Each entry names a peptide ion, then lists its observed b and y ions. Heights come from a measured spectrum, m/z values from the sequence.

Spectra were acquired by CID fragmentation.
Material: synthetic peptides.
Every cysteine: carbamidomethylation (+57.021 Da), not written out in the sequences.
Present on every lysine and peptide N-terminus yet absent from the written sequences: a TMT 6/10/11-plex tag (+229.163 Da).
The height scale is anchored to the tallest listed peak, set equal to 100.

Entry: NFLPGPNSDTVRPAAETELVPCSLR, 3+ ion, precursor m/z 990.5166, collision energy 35
316.663 <1.0> (y5++)
344.213 <7.0> (b1)
491.282 <24.0> (b2)
604.366 <37.0> (b3)
632.318 <8.0> (y5)
701.418 <1.0> (b4)
731.387 <3.0> (y6)
758.440 <2.0> (b5)
764.409 <5.0> (b12++)
799.920 <2.0> (y14++)
812.936 <1.0> (b13++)
844.471 <7.0> (y7)
849.454 <4.0> (y15++)
883.973 <4.0> (b15++)
899.978 <56.0> (y16++)
948.494 <11.0> (b16++)
957.491 <3.0> (y17++)
969.536 <17.0> (b7)
973.514 <4.0> (y8)
1056.568 <1.0> (b8)
1058.029 <1.0> (y19++)
1063.539 <11.0> (b18++)
1074.561 <8.0> (y9)
1106.555 <3.0> (y20++)
1120.081 <4.0> (b19++)
1135.066 <9.0> (y21++)
1169.616 <18.0> (b20++)
1171.594 <15.0> (b9)
1183.592 <100.0> (y22++)
1203.604 <2.0> (y10)
1240.134 <13.0> (y23++)
1274.641 <2.0> (y11)
1313.668 <13.0> (y24++)
1371.711 <7.0> (b11)
1398.215 <7.0> (b24++)
1442.731 <10.0> (y13)

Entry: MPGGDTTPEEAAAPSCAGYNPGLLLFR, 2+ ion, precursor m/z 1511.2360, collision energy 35
458.263 <1.0> (b2)
515.285 <1.0> (b3)
548.355 <1.0> (y4)
687.333 <26.0> (b5)
788.381 <6.0> (b6)
815.514 <20.0> (y7)
889.429 <19.0> (b7)
929.557 <7.0> (y8)
986.481 <2.0> (b8)
1092.620 <4.0> (y9)
1115.524 <9.0> (b9)
1117.549 <1.0> (y21++)
1149.641 <12.0> (y10)
1220.679 <9.0> (y11)
1244.567 <18.0> (b10)
1315.604 <15.0> (b11)
1331.134 <7.0> (y26++)
1380.709 <6.0> (y12)
1386.641 <28.0> (b12)
1457.678 <41.0> (b13)
1467.741 <11.0> (y13)
1554.731 <2.0> (b14)
1564.794 <100.0> (y14)
1635.831 <33.0> (y15)
1641.763 <1.0> (b15)
1706.868 <22.0> (y16)
1777.905 <23.0> (y17)
1801.793 <2.0> (b16)
1872.831 <3.0> (b17)
1906.948 <9.0> (y18)
1929.852 <1.0> (b18)

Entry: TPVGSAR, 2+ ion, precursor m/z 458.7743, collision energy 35
175.119 <19.0> (y1)
245.143 <1.0> (y5++)
246.156 <4.0> (y2)
293.669 <2.0> (y6++)
331.218 <35.0> (b1)
333.188 <2.0> (y3)
390.210 <6.0> (y4)
428.271 <100.0> (b2)
489.278 <2.0> (y5)
527.339 <13.0> (b3)
584.361 <10.0> (b4)
586.331 <70.0> (y6)
671.393 <19.0> (b5)
742.430 <21.0> (b6)

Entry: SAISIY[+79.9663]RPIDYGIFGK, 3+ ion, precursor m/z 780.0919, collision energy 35
317.202 <5.0> (b1)
376.276 <6.0> (y1)
388.239 <11.0> (b2)
433.297 <14.0> (y2)
501.323 <15.0> (b3)
550.789 <18.0> (b7++)
580.366 <29.0> (y3)
588.355 <5.0> (b4)
599.315 <2.0> (b8++)
655.857 <11.0> (b9++)
693.450 <8.0> (y4)
697.903 <3.0> (y10++)
701.440 <6.0> (b5)
713.371 <100.0> (b10++)
750.471 <15.0> (y5)
794.902 <9.0> (b11++)
819.418 <5.0> (y11++)
823.413 <14.0> (b12++)
875.960 <2.0> (y12++)
879.955 <31.0> (b13++)
913.534 <96.0> (y6)
919.476 <31.0> (y13++)
944.469 <5.0> (b6)
953.489 <14.0> (b14++)
976.018 <10.0> (y14++)
982.000 <5.0> (b15++)
1011.537 <10.0> (y15++)
1028.561 <13.0> (y7)
1100.570 <1.0> (b7)
1238.698 <10.0> (y9)
1425.734 <2.0> (b10)

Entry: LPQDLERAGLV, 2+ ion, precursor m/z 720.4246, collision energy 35
231.170 <1.0> (y2)
343.254 <39.0> (b1)
515.330 <11.0> (y5)
541.314 <12.0> (b7++)
549.301 <6.0> (y10++)
568.366 <8.0> (b3)
576.832 <2.0> (b8++)
605.343 <5.0> (b9++)
644.373 <2.0> (y6)
661.885 <23.0> (b10++)
683.393 <51.0> (b4)
757.457 <55.0> (y7)
796.477 <4.0> (b5)
872.484 <4.0> (y8)
925.519 <9.0> (b6)
1000.542 <3.0> (y9)
1097.595 <100.0> (y10)

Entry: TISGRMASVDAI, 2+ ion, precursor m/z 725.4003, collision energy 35
331.218 <2.0> (b1)
444.302 <2.0> (b2)
473.771 <1.0> (b7++)
517.287 <2.0> (b8++)
531.334 <1.0> (b3)
566.821 <3.0> (b9++)
575.304 <2.0> (y6)
588.355 <4.0> (b4)
624.334 <100.0> (b10++)
659.853 <11.0> (b11++)
919.467 <1.0> (y9)
1006.499 <3.0> (y10)
1119.583 <3.0> (y11)

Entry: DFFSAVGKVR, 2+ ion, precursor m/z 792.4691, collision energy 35
274.187 <2.0> (y2)
345.197 <56.0> (b1)
429.790 <1.0> (y6++)
473.306 <4.0> (y7++)
492.266 <43.0> (b2)
546.840 <3.0> (y8++)
620.374 <100.0> (y9++)
631.445 <7.0> (y3)
639.334 <24.0> (b3)
655.879 <27.0> (b8++)
688.467 <28.0> (y4)
705.413 <26.0> (b9++)
726.366 <23.0> (b4)
787.535 <2.0> (y5)
797.403 <16.0> (b5)
858.572 <20.0> (y6)
896.472 <18.0> (b6)
945.604 <39.0> (y7)
953.493 <4.0> (b7)
1092.673 <30.0> (y8)
1239.741 <39.0> (y9)
1310.751 <10.0> (b8)
1409.819 <19.0> (b9)